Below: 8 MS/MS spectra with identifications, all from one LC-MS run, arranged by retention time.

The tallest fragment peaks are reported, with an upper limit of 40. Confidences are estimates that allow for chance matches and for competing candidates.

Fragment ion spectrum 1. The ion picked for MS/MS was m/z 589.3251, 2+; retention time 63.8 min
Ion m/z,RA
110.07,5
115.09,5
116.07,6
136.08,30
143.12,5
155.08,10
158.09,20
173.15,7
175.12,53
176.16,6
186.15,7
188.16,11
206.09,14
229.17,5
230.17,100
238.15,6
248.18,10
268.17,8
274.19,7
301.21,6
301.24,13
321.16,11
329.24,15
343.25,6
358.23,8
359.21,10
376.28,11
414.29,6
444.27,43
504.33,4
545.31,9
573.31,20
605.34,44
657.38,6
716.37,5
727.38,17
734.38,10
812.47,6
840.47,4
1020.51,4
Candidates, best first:
  [TMT6plex]-VDEPGIYR (prob. 99%)
Observed mass: 1176.636 Da
Order not shown by the fragments: P4-G5
Matched peaks: 175.12 y1 +R, 605.34 y5, 734.38 y6 +E, 329.24 b1 +[TMT6plex]-V, 444.27 b2 +D, 573.31 b3 +E, 727.38 b5 +PG, 840.47 b6 +I, 158.09 y1-17, 321.16 y2-17, 716.37 y6-18, 301.24 a1, 545.31 a3, 812.47 a6, 155.08 internal-PG, 268.17 internal-PGI, 136.08 imm Y, 230.17 tag ion

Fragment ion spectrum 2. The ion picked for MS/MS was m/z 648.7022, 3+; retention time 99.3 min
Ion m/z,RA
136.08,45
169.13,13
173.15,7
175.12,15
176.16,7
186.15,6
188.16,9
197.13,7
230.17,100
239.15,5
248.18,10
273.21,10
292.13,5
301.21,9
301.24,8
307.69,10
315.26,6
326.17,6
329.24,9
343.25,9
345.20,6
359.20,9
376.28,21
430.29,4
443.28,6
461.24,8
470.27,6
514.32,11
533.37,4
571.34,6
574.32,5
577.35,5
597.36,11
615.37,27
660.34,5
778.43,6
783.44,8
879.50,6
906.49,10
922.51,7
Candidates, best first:
  [TMT6plex]-VGGATYQVPVEVRPSR (prob. 99%)
Observed mass: 1943.085 Da
Order not shown by the fragments: P9-E11, V12-R13, P14-S15
Matched peaks: 175.12 y1 +R, 359.20 y3 +PS, 307.69 y5^2 +VR, 470.27 y8^2 +PVE, 329.24 b1 +[TMT6plex]-V, 443.28 b3 +GG, 514.32 b4 +A, 615.37 b5 +T, 778.43 b6 +Y, 906.49 b7 +Q, 922.51 y8-17, 597.36 b5-18, 301.24 a1, 326.17 internal-PVE, 136.08 imm Y, 230.17 tag ion

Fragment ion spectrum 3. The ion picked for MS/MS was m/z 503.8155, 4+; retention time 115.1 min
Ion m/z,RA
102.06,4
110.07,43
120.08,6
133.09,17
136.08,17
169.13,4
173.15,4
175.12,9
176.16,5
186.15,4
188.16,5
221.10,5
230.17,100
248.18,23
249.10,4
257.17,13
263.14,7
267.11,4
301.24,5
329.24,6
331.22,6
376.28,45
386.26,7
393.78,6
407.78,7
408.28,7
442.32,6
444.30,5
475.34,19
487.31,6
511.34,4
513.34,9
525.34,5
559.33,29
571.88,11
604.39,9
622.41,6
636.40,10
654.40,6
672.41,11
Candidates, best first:
  [TMT6plex]-TIDLIK[TMT6plex]EHEVK[TMT6plex] (prob. 99%)
Observed mass: 2011.233 Da
Order not shown by the fragments: I5-K6
Matched peaks: 376.28 y1 +K[TMT6plex], 475.34 y2 +V, 604.39 y3 +E, 331.22 b1 +[TMT6plex]-T, 444.30 b2 +I, 559.33 b3 +D, 672.41 b4 +L, 571.88 b6^2 +IK[TMT6plex], 636.40 b7^2 +E, 654.40 b4-18, 102.06 imm E, 110.07 imm H, 230.17 tag ion

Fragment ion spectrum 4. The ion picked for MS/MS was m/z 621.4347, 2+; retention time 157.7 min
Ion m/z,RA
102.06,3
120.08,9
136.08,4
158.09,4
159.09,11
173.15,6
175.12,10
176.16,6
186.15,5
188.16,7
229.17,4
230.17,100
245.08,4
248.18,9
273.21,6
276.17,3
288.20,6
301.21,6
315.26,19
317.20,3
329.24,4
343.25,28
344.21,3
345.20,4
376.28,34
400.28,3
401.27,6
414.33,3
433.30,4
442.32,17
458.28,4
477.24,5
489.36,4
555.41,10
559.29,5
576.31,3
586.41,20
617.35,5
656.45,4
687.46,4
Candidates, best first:
  [TMT6plex]-IVLTPIK[TMT6plex] (prob. 99%)
Observed mass: 1240.855 Da
Order not shown by the fragments: none
Matched peaks: 376.28 y1 +K[TMT6plex], 489.36 y2 +I, 586.41 y3 +P, 687.46 y4 +T, 343.25 b1 +[TMT6plex]-I, 442.32 b2 +V, 555.41 b3 +L, 656.45 b4 +T, 315.26 a1, 414.33 a2, 230.17 tag ion

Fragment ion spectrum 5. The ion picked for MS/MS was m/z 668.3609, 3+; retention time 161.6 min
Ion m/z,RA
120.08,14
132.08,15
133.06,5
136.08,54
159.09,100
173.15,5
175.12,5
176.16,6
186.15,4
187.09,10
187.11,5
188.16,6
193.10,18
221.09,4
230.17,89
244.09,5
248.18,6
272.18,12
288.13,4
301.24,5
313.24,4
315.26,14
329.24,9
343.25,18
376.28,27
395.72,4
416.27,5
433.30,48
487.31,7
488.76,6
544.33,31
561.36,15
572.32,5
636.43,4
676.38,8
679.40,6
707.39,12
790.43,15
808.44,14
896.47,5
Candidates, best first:
  [TMT6plex]-VSAGYTWIGYDQGK[TMT6plex] (prob. 99%)
Observed mass: 2002.061 Da
Order not shown by the fragments: W7-I8, G9-Y10
Matched peaks: 376.28 y1 +K[TMT6plex], 433.30 y2 +G, 561.36 y3 +Q, 676.38 y4 +D, 896.47 y6 +GY, 329.24 b1 +[TMT6plex]-V, 416.27 b2 +S, 487.31 b3 +A, 544.33 b4 +G, 707.39 b5 +Y, 808.44 b6 +T, 790.43 b6-18, 301.24 a1, 679.40 a5, 193.10 internal-GY-28, 221.09 internal-GY, 244.09 internal-DQ, 288.13 internal-TW, 136.08 imm Y, 159.09 imm W, 230.17 tag ion

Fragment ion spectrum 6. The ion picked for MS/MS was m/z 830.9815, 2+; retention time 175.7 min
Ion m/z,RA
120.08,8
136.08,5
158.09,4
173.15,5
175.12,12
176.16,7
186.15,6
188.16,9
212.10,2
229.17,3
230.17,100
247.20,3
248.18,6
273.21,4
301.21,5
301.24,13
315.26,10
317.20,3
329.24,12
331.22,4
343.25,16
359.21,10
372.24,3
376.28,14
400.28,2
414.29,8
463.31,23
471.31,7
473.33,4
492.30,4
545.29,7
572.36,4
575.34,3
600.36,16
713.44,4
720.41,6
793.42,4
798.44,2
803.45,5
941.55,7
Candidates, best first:
  [TMT6plex]-LAGEILDAADSK[TMT6plex] (prob. 99%)
Observed mass: 1659.948 Da
Order not shown by the fragments: L6-D7, A8-D10
Matched peaks: 376.28 y1 +K[TMT6plex], 463.31 y2 +S, 720.41 y5 +AAD, 343.25 b1 +[TMT6plex]-L, 414.29 b2 +A, 471.31 b3 +G, 600.36 b4 +E, 713.44 b5 +I, 941.55 b7 +LD, 315.26 a1, 572.36 a4, 230.17 tag ion

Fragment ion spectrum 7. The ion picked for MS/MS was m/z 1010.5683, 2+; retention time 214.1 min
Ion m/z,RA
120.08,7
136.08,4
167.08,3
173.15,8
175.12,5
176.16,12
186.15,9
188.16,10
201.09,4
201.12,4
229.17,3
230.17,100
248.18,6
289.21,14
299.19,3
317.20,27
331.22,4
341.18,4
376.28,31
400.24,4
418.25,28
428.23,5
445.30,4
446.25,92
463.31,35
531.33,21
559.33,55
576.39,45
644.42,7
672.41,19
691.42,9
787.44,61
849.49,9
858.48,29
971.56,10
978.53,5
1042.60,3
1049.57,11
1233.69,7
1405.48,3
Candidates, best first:
  [TMT6plex]-SELIDAIAESADISK[TMT6plex] (prob. 99%)
Observed mass: 2019.122 Da
Order not shown by the fragments: S10-A11
Matched peaks: 376.28 y1 +K[TMT6plex], 463.31 y2 +S, 576.39 y3 +I, 691.42 y4 +D, 849.49 y6 +SA, 978.53 y7 +E, 1049.57 y8 +A, 1233.69 y10 +AI, 317.20 b1 +[TMT6plex]-S, 446.25 b2 +E, 559.33 b3 +L, 672.41 b4 +I, 787.44 b5 +D, 858.48 b6 +A, 971.56 b7 +I, 1042.60 b8 +A, 445.30 y2-18, 428.23 b2-18, 289.21 a1, 418.25 a2, 531.33 a3, 644.42 a4, 201.09 internal-AE, 201.12 internal-IS, 230.17 tag ion

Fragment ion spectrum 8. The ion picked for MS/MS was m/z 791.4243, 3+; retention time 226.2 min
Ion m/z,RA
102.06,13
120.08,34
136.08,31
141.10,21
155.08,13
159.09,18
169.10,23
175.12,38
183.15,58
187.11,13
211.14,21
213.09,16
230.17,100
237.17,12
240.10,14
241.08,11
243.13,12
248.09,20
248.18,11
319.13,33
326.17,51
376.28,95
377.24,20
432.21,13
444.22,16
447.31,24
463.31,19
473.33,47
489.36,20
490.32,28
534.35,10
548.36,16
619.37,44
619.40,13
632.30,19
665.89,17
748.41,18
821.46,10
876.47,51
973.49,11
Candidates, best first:
  [TMT6plex]-FLEEQIEAPIDIISTGPDR (prob. 99%)
Observed mass: 2371.251 Da
Order not shown by the fragments: I6-I10, D11-I13, S14-T15, G16-D18
Matched peaks: 175.12 y1 +R, 444.22 y4 +GPD, 632.30 y6 +ST, 973.49 y9 +DII, 377.24 b1 +[TMT6plex]-F, 490.32 b2 +L, 619.37 b3 +E, 748.41 b4 +E, 876.47 b5 +Q, 326.17 internal-PID, 102.06 imm E, 120.08 imm F, 230.17 tag ion

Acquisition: Protease used: trypsin. The spectra come from Q Exactive HF, and fragmentation was by HCD.